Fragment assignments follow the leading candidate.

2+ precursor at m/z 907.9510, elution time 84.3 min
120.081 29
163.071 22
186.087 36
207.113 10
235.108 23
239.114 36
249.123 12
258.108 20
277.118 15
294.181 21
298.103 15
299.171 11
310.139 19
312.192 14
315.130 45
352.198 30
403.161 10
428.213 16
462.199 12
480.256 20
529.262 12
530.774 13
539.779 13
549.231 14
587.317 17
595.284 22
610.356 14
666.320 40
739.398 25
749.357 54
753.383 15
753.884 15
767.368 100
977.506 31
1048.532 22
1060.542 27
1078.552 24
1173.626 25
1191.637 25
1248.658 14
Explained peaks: 163.071 y2 +SG; 310.139 y3 +F; 1048.532 y10; 239.114 b2 +TH; 352.198 b3 +L; 480.256 b4 +Q; 595.284 b5 +D; 666.320 b6 +A; 767.368 b7 +T; 977.506 b9 +PL; 1078.552 b10 +T; 539.779 b10++; 1191.637 b11 +L; 1248.658 b12 +G; 753.383 b14++ +QE; 549.231 y5-H2O; 749.357 b7-H2O; 1060.542 b10-H2O; 530.774 b10-H2O++; 1173.626 b11-H2O; 587.317 b11-H2O++; 186.087 int. GQ; 207.113 int. FS-CO; 235.108 int. FS; 249.123 int. EF-CO; 258.108 int. QE; 277.118 int. EF; 294.181 int. TPL-H2O; 299.171 int. LGQ; 312.192 int. TPL; 315.130 int. QDA; 428.213 int. LQDA; 462.199 int. GQEF; 610.356 int. PLTLGQ; 120.081 immonium F; 753.884 b14++ isotope
Proposed sequence: THLQDATPLTLGQEFSG - 0.99
Modifications: none | Chemical formula: C79H123N21O28 | Cleavages seen: 12 of 16 | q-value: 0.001 | From protein: fumarate hydratase (A0A0F7SL77) | Organism: Phaffia rhodozyma | Observed mass: 1813.887 Da | Peptide ends: one end was not made by the enzyme | Residues whose order the peaks leave open: T1-H2, P8-L9, Q13-E14, S16-G17

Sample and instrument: The sample analysed here came from Phaffia rhodozyma. Sample details: strain: CBS 6938; genotype: wild type; material: cells; time: 12 h culture; extract: K-ε-GG ubiquitin remnant peptide enrichment. The protease used was trypsin. Acquired on Q Exactive HF-X with HCD.